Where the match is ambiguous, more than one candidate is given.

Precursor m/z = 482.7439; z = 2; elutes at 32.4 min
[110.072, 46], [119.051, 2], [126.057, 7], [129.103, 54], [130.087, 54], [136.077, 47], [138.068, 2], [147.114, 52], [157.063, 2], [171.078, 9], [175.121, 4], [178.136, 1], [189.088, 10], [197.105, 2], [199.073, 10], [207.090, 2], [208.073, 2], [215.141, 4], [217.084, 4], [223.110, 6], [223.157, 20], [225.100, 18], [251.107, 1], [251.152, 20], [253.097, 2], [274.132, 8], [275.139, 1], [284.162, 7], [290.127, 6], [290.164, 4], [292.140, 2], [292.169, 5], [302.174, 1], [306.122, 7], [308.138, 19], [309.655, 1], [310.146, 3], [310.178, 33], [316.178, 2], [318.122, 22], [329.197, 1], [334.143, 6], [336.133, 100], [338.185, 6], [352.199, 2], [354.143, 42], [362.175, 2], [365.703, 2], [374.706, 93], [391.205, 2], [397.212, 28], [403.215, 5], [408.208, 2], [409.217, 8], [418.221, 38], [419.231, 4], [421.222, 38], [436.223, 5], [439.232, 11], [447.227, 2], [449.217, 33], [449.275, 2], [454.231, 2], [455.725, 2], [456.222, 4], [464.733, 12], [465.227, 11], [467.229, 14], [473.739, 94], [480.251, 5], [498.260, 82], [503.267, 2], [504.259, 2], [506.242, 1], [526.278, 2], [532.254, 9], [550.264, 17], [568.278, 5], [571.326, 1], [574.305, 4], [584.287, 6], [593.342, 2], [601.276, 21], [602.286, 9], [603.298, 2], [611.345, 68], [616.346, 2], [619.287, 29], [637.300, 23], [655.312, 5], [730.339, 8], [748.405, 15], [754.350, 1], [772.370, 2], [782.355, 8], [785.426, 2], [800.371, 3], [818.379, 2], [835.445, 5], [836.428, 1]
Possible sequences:
* ESHITSYK, 99%
Modified residues: none; Molecular formula: C42H65N11O15; Calculated mass: 963.4662 Da; Cleavages seen: 7 of 7; Order taken from the database: none
Peak identities: imm(H) (110.072); y1-H2O (129.103); y1-NH3 (130.087); imm(Y) (136.077); y1 (147.114); a2 (189.088); int(SH-CO) (197.105); b2-H2O (199.073); int(SH-H2O) (207.090); int(IT) (215.141); b2 (217.084); int(SY-CO) (223.110); int(HI-CO) (223.157); int(SH) (225.100); int(SY) (251.107); int(HI) (251.152); int(ITS-H2O) (284.162); y2-H2O (292.169); int(ITS) (302.174); y2 (310.178); b3-H2O (336.133); int(SHI) (338.185); int(HIT) (352.199); b3 (354.143); y6-H2O^2 (365.703); y6^2 (374.706); y3 (397.212); y7-H2O^2 (409.217); y7^2 (418.221); a4 (439.232); b4-H2O (449.217); b4 (467.229); precursor-H2O^2 (473.739); y4-H2O (480.251); y4 (498.260); b5-H2O (550.264); b5 (568.278); y5 (611.345); b6-H2O (637.300); b6 (655.312); y6 (748.405); b7-H2O (800.371); b7 (818.379); y7 (835.445)

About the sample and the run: The sample was obtained from Homo sapiens. Peptide fragmentation: HCD.